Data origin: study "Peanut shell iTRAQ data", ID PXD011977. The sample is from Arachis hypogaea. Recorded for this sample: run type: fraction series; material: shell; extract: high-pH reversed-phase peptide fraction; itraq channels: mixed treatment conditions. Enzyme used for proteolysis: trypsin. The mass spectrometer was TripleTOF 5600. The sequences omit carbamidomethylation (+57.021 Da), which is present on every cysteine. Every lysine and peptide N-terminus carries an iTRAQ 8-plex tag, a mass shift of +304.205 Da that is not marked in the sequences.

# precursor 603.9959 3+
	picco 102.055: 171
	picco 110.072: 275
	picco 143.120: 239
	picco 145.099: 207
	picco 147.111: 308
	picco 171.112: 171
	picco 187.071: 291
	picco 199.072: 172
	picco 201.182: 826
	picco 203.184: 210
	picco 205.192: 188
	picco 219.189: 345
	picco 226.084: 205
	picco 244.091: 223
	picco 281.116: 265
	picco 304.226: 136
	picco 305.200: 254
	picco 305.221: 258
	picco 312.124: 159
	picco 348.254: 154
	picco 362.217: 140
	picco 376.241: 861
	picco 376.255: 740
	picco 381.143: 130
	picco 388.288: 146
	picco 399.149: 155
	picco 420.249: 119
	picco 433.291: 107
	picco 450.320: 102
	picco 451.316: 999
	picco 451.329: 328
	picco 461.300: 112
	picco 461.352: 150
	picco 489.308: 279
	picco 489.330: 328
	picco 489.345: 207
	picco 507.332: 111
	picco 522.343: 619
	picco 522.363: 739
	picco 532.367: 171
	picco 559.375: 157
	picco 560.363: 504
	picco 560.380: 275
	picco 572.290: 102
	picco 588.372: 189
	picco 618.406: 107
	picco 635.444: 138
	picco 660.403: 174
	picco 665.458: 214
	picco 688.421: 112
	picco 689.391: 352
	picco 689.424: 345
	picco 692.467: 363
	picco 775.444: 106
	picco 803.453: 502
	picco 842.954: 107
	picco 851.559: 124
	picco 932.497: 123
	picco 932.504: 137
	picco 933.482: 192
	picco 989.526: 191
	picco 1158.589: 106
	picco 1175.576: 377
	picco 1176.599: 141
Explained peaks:
m/z 451.32: y1
m/z 522.36: y2
m/z 635.44: y3
m/z 692.47: y4
m/z 376.26: b1
m/z 489.33: b2
m/z 560.36: b3
m/z 689.42: b4
m/z 803.45: b5
m/z 932.50: b6
m/z 989.53: b7
m/z 1175.58: b9
m/z 618.41: y3-NH3
m/z 348.25: a1
m/z 532.37: a3
m/z 102.06: E immonium
ID: ALAENEGEGLAK 99%
Modified residues: only the fixed ones
Elemental formula: C64[13C]14H132N20[15N]2O26
Calculated mass: 1809.0094 Da
Precursor error: -24.0 ppm
Matched intensity: 36%
Cleavages seen: 11 of 11
Order not fixed by the main ion series: none